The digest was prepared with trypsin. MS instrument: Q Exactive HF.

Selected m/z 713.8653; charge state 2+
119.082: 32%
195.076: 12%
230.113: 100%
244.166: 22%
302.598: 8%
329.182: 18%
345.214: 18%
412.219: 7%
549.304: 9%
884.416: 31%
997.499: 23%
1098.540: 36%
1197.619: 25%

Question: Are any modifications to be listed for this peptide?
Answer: No, there is none to report.

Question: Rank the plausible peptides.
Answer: {"TQVTLGYDGFTPK": "high, 99%"}

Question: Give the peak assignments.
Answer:
244.166,y2 +PK
345.214,y3 +T
549.304,y5 +GF
884.416,y8 +GYD
997.499,y9 +L
1098.540,y10 +T
1197.619,y11 +V
230.113,b2 +TQ
329.182,b3 +V
412.219,b4-H2O

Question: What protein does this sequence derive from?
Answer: Methionine adenosyltransferase (metK, A0ACD4BAM5, Microbacterium maritypicum), residues 178 to 190.